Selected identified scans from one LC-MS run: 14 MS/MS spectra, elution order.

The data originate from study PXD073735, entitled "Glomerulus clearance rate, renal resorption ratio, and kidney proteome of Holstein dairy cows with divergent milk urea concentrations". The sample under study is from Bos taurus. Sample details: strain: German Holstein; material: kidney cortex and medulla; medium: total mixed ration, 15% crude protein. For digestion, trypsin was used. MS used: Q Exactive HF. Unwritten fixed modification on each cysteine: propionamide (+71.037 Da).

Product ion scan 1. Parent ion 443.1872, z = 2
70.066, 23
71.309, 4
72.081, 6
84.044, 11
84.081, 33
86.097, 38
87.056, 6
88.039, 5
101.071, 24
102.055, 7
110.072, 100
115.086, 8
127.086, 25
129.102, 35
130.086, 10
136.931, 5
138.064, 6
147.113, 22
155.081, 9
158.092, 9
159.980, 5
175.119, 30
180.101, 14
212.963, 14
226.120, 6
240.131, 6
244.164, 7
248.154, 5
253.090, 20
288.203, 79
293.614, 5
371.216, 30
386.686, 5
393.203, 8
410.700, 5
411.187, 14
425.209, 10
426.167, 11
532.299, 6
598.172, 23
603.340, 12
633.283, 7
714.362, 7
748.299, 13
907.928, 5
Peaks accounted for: 86.097 [immonium L/I], 88.039 [immonium D], 110.072 [immonium H], 158.092 [y1-17], 175.119 [y1], 253.090 [b2], 288.203 [y2], 598.172 [b5], 633.283 [y5], 748.299 [y6]
Possible peptides:
1. HDDDDIR, confident
Precursor mass error: -2.9 ppm; Share of listed intensity explained: 44%; Measured neutral mass: 884.360 Da; Order taken from the database: none

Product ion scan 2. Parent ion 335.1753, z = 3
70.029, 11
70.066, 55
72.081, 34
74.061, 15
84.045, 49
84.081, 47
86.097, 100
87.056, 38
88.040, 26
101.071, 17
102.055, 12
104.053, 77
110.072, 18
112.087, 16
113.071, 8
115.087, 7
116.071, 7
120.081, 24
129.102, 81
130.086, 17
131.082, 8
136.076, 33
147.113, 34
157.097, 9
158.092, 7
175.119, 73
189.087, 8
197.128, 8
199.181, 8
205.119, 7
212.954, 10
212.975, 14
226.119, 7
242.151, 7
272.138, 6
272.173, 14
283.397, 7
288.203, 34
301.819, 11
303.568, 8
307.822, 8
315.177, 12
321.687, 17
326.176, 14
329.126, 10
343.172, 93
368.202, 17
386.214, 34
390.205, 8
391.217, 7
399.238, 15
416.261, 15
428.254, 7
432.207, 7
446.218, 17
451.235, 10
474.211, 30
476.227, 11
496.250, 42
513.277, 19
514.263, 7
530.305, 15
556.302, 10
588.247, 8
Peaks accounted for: 84.045 [immonium E-18], 86.097 [immonium L/I], 87.056 [immonium N], 101.071 [immonium Q], 102.055 [immonium E], 104.053 [immonium M], 112.087 [immonium R-17], 158.092 [y1-17], 175.119 [y1], 288.203 [y2], 315.177 [a3], 343.172 [b3], 399.238 [y3-17], 416.261 [y3], 446.218 [a4], 474.211 [b4], 513.277 [y4-17], 530.305 [y4]
Possible peptides:
1. REGMNQLR, confident
Precursor mass error: +1.2 ppm; Share of listed intensity explained: 45%; Measured neutral mass: 1002.504 Da; Order taken from the database: R1-G3

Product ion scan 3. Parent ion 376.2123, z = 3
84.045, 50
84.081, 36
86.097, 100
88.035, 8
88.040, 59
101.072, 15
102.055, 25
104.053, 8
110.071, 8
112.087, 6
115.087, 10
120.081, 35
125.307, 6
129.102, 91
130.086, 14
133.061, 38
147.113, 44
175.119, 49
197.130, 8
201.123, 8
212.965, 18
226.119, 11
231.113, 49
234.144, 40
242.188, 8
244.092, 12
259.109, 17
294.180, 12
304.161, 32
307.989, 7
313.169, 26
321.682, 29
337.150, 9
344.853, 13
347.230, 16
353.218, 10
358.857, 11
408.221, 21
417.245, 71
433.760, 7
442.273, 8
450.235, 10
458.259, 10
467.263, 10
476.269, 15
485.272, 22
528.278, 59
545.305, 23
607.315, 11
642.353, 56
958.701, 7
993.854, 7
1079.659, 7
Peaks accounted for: 84.045 [immonium E-18], 84.081 [immonium K-17], 86.097 [immonium L/I], 88.040 [a1], 101.072 [immonium Q], 102.055 [immonium E], 112.087 [immonium R-17], 175.119 [y1], 226.119 [int. PQ], 242.188 [int. KL], 244.092 [b2], 304.161 [y2], 313.169 [y5-17^2+], 321.682 [y5^2+], 417.245 [y3], 433.760 [y7-17^2+], 442.273 [y7^2+], 467.263 [b4-18], 485.272 [b4], 528.278 [y4-17], 545.305 [y4], 642.353 [y5]
Possible peptides:
1. DQKLPQLER, confident
Precursor mass error: +0.8 ppm; Share of listed intensity explained: 56%; Measured neutral mass: 1125.615 Da; Order taken from the database: D1-Q2, K3-L4

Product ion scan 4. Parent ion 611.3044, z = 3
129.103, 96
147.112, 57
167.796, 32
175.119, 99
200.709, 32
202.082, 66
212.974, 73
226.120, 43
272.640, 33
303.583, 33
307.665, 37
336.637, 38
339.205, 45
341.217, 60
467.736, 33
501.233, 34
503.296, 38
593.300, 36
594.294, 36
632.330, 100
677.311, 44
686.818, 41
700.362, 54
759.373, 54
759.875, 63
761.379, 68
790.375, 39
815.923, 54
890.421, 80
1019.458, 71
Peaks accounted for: 175.119 [y1], 202.082 [b2], 307.665 [y5-18^2+], 501.233 [y8-18^2+], 503.296 [y4], 632.330 [y5], 686.818 [y11-17^2+], 700.362 [b6], 759.373 [y12^2+], 759.875 [y12^2+ 13C], 761.379 [y6], 815.923 [y13^2+], 890.421 [y7], 1019.458 [y8]
Possible peptides:
1. NSLKEQLEEEEEAKR, confident
Precursor mass error: -2.5 ppm; Share of listed intensity explained: 54%; Measured neutral mass: 1830.891 Da; Order taken from the database: N1-S2, K4-Q6, E12-K14

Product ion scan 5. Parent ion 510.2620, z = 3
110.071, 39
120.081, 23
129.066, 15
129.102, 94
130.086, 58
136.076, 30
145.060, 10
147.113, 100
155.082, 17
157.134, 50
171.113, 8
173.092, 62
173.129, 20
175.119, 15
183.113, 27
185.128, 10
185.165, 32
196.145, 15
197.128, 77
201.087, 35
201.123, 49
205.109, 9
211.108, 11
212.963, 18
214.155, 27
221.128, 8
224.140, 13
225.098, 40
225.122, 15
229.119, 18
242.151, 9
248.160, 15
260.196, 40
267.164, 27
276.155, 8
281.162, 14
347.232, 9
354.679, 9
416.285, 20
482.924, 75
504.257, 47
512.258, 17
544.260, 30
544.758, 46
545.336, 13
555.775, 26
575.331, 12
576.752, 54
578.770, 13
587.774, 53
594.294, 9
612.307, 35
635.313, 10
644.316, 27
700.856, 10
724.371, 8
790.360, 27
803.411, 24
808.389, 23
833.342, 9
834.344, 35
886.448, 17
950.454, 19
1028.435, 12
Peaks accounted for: 110.071 [immonium H], 129.102 [y1-18], 130.086 [y1-17], 147.113 [y1], 214.155 [a2], 224.140 [b2-18], 225.122 [b2-17], 242.151 [b2], 260.196 [y2], 281.162 [b5-18^2+], 354.679 [b6-18^2+], 416.285 [y4], 504.257 [parent-18^3+], 512.258 [y9-64^2+], 544.260 [y9^2+], 545.336 [y5], 555.775 [y10-64^2+], 576.752 [b10-18^2+], 578.770 [y10-18^2+], 587.774 [y10^2+], 635.313 [y11-18^2+], 644.316 [y11^2+], 700.856 [y12^2+], 803.411 [y7], 886.448 [y8-64], 950.454 [y8]
Possible peptides:
1. QLLSHM[Oxidation]EEEGVIK, confident
Precursor mass error: +2.5 ppm; Share of listed intensity explained: 46%; Measured neutral mass: 1527.764 Da; Order taken from the database: G10-V11

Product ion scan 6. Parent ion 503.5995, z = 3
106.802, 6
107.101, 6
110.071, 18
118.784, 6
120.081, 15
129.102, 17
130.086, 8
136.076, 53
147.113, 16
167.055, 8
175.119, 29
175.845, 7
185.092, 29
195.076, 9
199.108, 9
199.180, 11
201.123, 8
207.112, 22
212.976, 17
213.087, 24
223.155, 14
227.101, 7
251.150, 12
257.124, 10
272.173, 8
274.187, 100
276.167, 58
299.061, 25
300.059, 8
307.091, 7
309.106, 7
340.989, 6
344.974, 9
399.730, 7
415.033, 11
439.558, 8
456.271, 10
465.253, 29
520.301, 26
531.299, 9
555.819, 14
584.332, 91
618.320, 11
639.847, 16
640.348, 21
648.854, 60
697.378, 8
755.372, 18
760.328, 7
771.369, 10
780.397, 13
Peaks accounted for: 175.119 [y1], 185.092 [a2], 195.076 [b2-18], 213.087 [b2], 257.124 [int. GAQ], 272.173 [y2], 399.730 [y6^2+], 456.271 [y7^2+], 465.253 [y12^3+], 520.301 [y8^2+], 555.819 [y9^2+], 584.332 [y10^2+], 639.847 [y11-18^2+], 640.348 [y11-17^2+], 648.854 [y11^2+], 697.378 [y12^2+]
Possible peptides:
1. DPEGAQILQERPR, confident
Precursor mass error: +1.6 ppm; Share of listed intensity explained: 41%; Measured neutral mass: 1507.777 Da; Order taken from the database: L8-R11

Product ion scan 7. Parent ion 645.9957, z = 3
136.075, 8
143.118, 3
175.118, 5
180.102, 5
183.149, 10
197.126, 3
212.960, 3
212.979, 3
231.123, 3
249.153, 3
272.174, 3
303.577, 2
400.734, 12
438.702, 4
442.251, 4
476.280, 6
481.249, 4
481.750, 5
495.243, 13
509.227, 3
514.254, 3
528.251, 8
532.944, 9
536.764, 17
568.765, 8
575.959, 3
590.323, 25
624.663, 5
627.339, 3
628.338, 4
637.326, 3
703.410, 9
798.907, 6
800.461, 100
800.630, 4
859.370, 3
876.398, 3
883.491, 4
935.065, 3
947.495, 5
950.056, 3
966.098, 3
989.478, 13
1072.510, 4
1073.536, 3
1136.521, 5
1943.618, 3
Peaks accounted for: 136.075 [immonium Y], 175.118 [y1], 400.734 [y7^2+], 438.702 [b7^2+], 476.280 [y4], 495.243 [b8^2+], 568.765 [b9^2+], 590.323 [y5], 624.663 [parent-64^3+], 703.410 [y6], 800.461 [y7], 859.370 [b7-17], 876.398 [b7], 883.491 [y8-64], 947.495 [y8], 989.478 [b8], 1136.521 [b9]
Possible peptides:
1. FKHENYGLM[Oxidation]PLNSTLR, fairly confident
Precursor mass error: -1.0 ppm; Share of listed intensity explained: 64%; Measured neutral mass: 1934.965 Da; Order taken from the database: F1-G7, S13-L15

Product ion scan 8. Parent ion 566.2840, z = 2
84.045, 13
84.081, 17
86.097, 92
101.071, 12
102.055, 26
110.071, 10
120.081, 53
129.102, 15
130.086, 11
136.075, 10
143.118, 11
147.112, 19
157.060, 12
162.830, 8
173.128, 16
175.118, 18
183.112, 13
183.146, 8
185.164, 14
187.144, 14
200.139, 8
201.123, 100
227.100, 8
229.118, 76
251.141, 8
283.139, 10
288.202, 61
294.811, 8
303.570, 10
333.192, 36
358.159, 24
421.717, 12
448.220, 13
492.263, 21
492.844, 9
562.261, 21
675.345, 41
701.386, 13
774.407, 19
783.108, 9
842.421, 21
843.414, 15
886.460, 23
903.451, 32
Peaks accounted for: 84.045 [immonium E-18], 84.081 [immonium K-17], 86.097 [immonium L/I], 102.055 [immonium E], 129.102 [y1-18], 130.086 [y1-17], 147.112 [y1], 201.123 [a2], 229.118 [b2], 333.192 [y2], 358.159 [b3], 448.220 [y3], 562.261 [y4], 675.345 [y5], 774.407 [y6], 903.451 [y7]
Possible peptides:
1. VEEVLNDWK, fairly confident
Precursor mass error: -6.5 ppm; Share of listed intensity explained: 56%; Measured neutral mass: 1130.553 Da; Order taken from the database: V1-E2

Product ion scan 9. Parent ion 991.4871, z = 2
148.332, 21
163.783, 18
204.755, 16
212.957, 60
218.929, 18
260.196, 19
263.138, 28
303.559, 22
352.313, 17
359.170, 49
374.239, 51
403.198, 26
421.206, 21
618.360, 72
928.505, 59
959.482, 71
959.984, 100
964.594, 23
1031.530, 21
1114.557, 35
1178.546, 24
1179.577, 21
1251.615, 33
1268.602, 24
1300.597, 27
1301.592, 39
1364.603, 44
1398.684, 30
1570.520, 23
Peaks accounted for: 260.196 [y2], 263.138 [b2], 359.170 [int. NPF], 374.239 [y3], 403.198 [b4-18], 421.206 [b4], 618.360 [y5], 959.482 [parent-64^2+], 959.984 [parent-64^2+ 13C], 1031.530 [y9], 1114.557 [y10-64], 1251.615 [y11-64], 1300.597 [b12-64], 1301.592 [b12-64 13C], 1364.603 [b12], 1398.684 [y12-64]
Possible peptides:
1. VYGTVFHM[Oxidation]NQGNPFNLK, fairly confident
Precursor mass error: +4.0 ppm; Share of listed intensity explained: 66%; Measured neutral mass: 1980.960 Da; Order taken from the database: V1-Y2, G3-T4, V5-M8, N9-N12, P13-F14, L16-K17

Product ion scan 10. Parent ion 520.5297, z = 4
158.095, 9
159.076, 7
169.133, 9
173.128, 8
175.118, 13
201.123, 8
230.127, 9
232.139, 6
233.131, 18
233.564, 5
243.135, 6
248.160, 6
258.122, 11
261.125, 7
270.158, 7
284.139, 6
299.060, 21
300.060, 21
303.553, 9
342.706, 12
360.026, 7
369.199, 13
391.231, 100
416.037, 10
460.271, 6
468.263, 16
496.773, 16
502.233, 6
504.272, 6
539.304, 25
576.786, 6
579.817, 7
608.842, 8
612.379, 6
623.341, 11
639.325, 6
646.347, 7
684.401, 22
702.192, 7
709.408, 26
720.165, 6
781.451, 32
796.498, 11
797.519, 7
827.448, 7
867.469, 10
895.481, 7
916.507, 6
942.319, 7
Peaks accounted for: 158.095 [y1-17], 175.118 [y1], 232.139 [y2], 233.131 [a2], 261.125 [b2], 270.158 [y5^2+], 369.199 [y3], 468.263 [y4], 496.773 [y9^2+], 539.304 [y5], 709.408 [y7], 895.481 [y8]
Possible peptides:
1. M[Oxidation]ILVNHLSYPWGLAVHGR, confident
Precursor mass error: +0.6 ppm; Share of listed intensity explained: 27%; Measured neutral mass: 2078.090 Da; Order taken from the database: M1-I2, L3-Y9, G12-L13

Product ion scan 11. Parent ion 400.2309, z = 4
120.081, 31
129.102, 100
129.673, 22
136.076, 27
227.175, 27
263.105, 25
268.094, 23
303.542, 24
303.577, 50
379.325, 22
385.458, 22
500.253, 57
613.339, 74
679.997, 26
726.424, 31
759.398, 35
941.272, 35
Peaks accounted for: 120.081 [immonium F], 500.253 [y4], 613.339 [y5], 726.424 [y6], 759.398 [b7]
Possible peptides:
1. IKFDPGTLLLSTHR, fairly confident
Precursor mass error: -2.7 ppm; Share of listed intensity explained: 36%; Measured neutral mass: 1596.894 Da; Order taken from the database: I1-T7, S11-R14

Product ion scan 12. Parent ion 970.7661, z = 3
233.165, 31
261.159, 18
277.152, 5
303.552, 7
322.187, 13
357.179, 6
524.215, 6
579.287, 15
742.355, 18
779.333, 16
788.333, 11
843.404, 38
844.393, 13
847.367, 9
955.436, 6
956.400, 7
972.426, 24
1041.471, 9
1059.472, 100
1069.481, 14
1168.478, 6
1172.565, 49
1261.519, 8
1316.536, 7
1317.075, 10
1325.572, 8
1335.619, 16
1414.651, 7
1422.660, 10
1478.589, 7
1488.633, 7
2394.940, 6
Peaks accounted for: 233.165 [a2], 261.159 [b2], 277.152 [int. YL], 322.187 [y2], 579.287 [y4], 742.355 [y5], 779.333 [b14-18^2+], 788.333 [b14^2+], 843.404 [y6], 956.400 [b8], 972.426 [y7], 1041.471 [y8-18], 1059.472 [y8], 1069.481 [b9], 1172.565 [y9], 1317.075 [y22-17^2+], 1325.572 [y22^2+], 1335.619 [y10], 1422.660 [y11], 1488.633 [b13]
Possible peptides:
1. LFEGENEHLSSMNSYLSETYQEFR, confident
Precursor mass error: -1.7 ppm; Share of listed intensity explained: 83%; Measured neutral mass: 2909.276 Da; Order taken from the database: L1-F2, E3-H8, S10-N13, Q21-E22, F23-R24

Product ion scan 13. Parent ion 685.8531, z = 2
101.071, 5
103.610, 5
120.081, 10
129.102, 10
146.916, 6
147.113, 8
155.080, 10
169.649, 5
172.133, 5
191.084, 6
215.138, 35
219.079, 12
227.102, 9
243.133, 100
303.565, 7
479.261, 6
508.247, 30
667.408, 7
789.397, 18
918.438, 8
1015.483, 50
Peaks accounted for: 120.081 [immonium F], 129.102 [y1-18], 147.113 [y1], 215.138 [a2], 227.102 [int. PE], 243.133 [b2], 479.261 [y4], 508.247 [y8^2+], 789.397 [y6], 918.438 [y7], 1015.483 [y8]
Possible peptides:
1. LEIPEYFNFAK, confident
Precursor mass error: -0.1 ppm; Share of listed intensity explained: 81%; Measured neutral mass: 1369.692 Da; Order taken from the database: L1-E2, Y6-F7, N8-A10

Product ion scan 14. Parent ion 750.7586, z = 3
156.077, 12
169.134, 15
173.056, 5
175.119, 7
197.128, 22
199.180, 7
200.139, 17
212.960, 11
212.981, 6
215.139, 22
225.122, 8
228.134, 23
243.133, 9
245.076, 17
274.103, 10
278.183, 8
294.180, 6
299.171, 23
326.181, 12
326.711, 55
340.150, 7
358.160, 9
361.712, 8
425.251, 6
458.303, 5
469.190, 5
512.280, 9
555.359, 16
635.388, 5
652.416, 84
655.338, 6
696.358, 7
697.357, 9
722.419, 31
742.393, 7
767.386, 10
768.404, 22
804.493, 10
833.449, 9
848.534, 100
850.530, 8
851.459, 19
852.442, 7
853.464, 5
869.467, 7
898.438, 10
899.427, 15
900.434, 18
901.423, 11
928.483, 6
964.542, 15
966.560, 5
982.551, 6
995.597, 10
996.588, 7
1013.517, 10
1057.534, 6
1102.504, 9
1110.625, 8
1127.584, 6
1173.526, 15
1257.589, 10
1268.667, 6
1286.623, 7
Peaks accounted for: 169.134 [int. PV-28], 175.119 [y1], 197.128 [int. PV], 200.139 [a2], 215.139 [int. LT], 228.134 [b2], 274.103 [int. SAD], 278.183 [y5^2+], 294.180 [int. PVP], 299.171 [b3], 326.711 [y6^2+], 458.303 [y4], 555.359 [y5], 635.388 [y6-17], 652.416 [y6], 655.338 [b6], 848.534 [y8], 851.459 [b8-18], 852.442 [b8-17], 869.467 [b8], 964.542 [b9-18], 982.551 [b9], 995.597 [y9], 1110.625 [y10]
Possible peptides:
1. NLAVEQLTLSADFPVPPAVLR, fairly confident
Precursor mass error: +5.3 ppm; Share of listed intensity explained: 56%; Measured neutral mass: 2249.254 Da; Order taken from the database: N1-L2, V4-Q6, L7-T8, S10-A11, P14-V15, A18-L20